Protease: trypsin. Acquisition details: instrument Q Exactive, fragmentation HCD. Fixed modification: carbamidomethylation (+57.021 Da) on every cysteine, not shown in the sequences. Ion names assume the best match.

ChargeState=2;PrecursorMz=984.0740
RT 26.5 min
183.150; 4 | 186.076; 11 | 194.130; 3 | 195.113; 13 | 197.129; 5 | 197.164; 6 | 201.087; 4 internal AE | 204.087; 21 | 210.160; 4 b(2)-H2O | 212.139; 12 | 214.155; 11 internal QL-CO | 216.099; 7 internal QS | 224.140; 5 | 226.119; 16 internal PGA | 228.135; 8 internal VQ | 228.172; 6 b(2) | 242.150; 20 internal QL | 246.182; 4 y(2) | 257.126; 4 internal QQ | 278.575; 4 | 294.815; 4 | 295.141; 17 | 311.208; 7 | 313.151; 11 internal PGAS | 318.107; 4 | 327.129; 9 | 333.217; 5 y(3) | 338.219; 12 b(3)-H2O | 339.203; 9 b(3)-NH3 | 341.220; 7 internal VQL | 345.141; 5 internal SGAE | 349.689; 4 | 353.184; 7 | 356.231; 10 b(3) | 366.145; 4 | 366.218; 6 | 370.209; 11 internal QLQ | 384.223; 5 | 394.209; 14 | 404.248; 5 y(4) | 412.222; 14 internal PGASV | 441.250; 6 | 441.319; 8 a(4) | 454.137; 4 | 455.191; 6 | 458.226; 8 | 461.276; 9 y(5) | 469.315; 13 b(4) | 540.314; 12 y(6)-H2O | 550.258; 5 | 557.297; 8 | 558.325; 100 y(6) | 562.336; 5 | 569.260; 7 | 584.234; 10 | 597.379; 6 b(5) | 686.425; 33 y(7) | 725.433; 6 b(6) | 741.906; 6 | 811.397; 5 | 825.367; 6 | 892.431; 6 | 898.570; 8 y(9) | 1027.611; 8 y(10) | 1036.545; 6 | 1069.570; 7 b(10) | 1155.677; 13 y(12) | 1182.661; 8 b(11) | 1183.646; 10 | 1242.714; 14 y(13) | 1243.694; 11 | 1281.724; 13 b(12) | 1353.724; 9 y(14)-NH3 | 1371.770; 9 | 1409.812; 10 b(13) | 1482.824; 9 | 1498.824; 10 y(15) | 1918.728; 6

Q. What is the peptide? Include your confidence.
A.
1) KVQLQQSGAELVKPGASVK, 0.99

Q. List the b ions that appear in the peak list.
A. b2, b3, b4, b5, b6, b10, b11, b12 and b13.